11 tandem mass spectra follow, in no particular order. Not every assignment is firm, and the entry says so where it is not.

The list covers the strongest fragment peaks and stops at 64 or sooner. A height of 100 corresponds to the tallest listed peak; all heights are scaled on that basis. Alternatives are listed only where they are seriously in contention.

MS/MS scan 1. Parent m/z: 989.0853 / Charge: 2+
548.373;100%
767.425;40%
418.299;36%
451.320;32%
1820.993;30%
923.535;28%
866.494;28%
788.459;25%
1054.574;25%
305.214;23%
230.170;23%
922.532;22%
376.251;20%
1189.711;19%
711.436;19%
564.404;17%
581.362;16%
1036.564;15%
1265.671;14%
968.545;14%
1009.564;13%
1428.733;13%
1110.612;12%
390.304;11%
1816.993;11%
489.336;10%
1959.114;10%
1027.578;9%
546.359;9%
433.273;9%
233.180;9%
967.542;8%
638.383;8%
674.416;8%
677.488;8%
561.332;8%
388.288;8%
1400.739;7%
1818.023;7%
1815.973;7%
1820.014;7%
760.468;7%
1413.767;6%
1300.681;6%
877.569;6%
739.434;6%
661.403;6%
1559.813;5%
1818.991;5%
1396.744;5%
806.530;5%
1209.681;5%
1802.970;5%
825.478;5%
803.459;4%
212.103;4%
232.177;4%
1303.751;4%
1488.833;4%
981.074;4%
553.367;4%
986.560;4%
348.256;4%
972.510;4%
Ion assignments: none
Match: unidentified
Precursor neutral mass: 1976.156 Da

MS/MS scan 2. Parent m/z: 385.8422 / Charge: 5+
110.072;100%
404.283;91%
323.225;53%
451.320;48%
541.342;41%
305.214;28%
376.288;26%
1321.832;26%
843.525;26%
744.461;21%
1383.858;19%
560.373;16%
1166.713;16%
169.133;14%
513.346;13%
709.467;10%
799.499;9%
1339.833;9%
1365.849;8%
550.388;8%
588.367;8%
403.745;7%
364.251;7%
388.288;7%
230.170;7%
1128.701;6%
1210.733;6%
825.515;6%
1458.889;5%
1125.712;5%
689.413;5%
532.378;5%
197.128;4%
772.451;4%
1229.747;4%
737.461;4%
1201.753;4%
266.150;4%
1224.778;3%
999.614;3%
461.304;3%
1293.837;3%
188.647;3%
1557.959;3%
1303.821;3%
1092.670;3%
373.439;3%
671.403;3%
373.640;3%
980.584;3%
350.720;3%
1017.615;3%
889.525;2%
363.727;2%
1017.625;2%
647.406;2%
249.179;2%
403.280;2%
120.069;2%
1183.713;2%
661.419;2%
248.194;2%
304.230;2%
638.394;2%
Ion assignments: none
Match: none found
Precursor neutral mass: 1924.175 Da

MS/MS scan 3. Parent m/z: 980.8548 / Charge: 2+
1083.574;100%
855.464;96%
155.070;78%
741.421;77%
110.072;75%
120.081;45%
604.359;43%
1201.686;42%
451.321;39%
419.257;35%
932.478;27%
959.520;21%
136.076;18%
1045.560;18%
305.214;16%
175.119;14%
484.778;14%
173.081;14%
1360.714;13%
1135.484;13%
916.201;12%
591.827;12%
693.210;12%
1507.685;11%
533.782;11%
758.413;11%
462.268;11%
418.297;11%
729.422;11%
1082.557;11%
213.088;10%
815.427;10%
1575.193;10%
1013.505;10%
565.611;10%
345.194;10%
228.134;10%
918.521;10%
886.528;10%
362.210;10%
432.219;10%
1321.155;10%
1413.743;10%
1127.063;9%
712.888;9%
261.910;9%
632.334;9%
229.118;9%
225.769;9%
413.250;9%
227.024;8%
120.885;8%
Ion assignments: none
Match: not identified
Precursor neutral mass: 1959.695 Da

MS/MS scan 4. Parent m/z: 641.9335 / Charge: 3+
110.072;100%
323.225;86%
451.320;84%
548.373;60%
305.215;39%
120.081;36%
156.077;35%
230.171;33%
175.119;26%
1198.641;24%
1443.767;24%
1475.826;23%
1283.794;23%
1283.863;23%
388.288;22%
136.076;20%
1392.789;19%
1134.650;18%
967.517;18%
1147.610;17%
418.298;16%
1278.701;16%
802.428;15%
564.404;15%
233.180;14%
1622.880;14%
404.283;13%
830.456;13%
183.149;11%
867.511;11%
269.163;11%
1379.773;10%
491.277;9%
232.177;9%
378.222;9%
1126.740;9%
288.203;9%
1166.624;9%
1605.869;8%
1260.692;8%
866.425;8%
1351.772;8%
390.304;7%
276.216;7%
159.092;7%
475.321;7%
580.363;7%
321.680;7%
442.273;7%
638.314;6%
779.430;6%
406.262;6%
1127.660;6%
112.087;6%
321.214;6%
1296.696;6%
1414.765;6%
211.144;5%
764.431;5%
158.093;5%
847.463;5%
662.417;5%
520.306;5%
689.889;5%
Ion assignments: none
Match: no peptide assigned
Precursor neutral mass: 1922.779 Da

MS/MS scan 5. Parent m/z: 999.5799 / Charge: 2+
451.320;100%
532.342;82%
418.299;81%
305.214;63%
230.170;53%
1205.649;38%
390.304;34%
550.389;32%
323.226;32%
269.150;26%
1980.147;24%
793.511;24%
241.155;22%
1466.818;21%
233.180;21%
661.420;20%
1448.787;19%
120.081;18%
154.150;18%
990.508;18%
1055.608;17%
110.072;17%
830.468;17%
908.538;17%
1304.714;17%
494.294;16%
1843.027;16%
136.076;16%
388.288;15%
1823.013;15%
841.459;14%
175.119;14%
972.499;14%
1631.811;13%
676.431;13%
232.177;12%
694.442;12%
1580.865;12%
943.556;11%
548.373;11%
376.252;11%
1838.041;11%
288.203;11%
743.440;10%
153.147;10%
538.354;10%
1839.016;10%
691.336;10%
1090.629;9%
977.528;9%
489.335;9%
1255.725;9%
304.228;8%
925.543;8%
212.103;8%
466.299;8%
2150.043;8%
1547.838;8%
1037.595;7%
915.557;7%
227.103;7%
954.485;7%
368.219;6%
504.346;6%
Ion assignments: none
Match: not identified
Precursor neutral mass: 1997.145 Da

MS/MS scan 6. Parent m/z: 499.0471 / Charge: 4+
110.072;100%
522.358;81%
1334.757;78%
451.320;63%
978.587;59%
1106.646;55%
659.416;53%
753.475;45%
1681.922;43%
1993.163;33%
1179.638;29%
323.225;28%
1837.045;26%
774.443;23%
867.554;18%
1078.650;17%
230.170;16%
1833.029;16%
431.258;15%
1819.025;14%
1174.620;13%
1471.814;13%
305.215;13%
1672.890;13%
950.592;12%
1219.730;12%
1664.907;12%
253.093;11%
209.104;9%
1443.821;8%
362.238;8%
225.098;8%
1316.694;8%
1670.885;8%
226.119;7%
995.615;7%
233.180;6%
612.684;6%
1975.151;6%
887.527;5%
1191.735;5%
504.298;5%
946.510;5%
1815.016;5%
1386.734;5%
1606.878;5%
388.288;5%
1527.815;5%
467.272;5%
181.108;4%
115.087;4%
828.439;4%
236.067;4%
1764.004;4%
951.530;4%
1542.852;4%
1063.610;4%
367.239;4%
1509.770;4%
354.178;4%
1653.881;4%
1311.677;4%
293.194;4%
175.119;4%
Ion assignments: none
Match: none found
Precursor neutral mass: 1992.159 Da

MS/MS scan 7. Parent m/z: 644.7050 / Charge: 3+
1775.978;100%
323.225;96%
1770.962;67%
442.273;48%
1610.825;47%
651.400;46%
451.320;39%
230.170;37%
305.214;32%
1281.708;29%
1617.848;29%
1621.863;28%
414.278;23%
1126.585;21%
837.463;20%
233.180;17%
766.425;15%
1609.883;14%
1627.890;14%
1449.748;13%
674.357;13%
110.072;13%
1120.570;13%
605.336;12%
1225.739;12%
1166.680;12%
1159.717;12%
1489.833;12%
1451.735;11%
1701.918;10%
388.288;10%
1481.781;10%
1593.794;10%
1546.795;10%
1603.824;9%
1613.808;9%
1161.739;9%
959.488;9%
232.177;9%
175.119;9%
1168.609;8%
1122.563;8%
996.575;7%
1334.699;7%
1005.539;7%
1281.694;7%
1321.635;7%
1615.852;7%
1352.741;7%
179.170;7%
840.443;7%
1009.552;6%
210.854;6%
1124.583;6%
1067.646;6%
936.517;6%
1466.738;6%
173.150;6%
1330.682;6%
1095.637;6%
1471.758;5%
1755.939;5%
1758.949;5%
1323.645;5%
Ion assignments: 451.320 y1; 766.425 y4; 442.273 b1; 605.336 b2; 1166.680 b4; 1352.741 b6; 1481.781 b7; 414.278 a1; 110.072 immonium H; 305.214 intact tag
Match: (tmtpro)-HYEK(tmtpro)ADEK(tmtpro)
Probability: 55%
Next best: (tmtpro)-HYEK(tmtpro)DAEK(tmtpro) 5%
Precursor neutral mass: 1931.093 Da

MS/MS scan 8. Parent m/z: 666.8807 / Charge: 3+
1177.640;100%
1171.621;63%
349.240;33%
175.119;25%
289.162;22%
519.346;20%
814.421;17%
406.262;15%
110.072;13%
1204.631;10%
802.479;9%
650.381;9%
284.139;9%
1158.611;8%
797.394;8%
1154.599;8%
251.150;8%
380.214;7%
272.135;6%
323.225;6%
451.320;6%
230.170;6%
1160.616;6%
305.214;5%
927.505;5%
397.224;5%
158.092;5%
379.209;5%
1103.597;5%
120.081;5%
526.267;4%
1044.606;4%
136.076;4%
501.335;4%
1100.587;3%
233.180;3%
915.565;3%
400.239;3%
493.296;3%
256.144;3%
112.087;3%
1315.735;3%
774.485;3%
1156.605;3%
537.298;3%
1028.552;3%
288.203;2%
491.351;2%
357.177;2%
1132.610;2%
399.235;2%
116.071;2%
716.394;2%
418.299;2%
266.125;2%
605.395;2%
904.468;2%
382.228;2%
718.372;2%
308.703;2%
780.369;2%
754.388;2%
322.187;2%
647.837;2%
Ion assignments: none
Match: none found
Precursor neutral mass: 1997.620 Da

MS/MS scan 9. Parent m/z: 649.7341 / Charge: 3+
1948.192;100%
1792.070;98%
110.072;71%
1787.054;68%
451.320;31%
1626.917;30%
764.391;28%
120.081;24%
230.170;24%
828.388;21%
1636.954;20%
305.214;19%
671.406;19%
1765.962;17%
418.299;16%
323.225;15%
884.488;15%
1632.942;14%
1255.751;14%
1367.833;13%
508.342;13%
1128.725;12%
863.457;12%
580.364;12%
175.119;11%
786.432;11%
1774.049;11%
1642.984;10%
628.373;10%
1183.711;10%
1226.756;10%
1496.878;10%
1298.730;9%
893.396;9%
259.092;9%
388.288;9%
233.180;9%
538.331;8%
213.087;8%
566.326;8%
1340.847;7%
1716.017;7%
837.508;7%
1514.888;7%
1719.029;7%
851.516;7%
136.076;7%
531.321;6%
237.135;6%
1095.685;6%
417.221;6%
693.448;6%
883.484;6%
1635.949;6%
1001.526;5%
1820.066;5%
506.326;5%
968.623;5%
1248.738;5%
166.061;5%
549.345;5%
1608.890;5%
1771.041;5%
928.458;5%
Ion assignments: none
Match: none found
Precursor neutral mass: 1946.180 Da

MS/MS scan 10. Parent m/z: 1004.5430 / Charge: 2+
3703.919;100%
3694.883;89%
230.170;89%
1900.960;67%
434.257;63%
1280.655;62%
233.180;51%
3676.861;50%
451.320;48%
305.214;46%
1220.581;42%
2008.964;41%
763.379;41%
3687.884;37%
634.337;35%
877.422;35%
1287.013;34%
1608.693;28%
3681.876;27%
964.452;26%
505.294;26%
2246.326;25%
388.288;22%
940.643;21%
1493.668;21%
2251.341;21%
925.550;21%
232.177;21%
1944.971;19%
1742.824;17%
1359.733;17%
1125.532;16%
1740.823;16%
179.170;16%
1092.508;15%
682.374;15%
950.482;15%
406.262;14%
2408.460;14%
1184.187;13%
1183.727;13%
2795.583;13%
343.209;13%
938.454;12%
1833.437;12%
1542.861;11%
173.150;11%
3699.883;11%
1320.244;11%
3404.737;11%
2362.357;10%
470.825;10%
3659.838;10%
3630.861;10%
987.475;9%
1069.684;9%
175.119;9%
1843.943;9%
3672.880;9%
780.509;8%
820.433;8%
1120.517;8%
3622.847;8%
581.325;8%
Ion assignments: none
Match: unassigned
Precursor neutral mass: 2007.071 Da

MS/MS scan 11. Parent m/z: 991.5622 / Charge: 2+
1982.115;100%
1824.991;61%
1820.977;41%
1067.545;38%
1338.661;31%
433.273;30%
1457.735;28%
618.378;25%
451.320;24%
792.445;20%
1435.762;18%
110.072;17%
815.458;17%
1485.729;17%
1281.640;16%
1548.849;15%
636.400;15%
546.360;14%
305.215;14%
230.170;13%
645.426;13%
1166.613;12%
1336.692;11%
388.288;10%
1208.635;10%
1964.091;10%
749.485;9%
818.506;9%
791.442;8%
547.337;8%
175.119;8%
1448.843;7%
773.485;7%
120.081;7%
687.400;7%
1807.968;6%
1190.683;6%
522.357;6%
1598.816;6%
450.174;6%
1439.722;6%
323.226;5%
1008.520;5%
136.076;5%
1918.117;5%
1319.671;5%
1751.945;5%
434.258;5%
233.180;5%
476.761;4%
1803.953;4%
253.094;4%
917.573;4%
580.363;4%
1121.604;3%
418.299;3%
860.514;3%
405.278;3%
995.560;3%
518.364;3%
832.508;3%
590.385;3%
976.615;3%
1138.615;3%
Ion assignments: none
Match: no reliable match
Precursor neutral mass: 1981.110 Da

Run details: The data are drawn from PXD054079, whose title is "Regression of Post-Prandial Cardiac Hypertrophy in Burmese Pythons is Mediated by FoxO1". This sample is of Python bivittatus origin. Digestion enzyme: trypsin. Instrument used: Q Exactive HF-X. Fragments with a clear isotope pattern were recalculated as singly charged ions.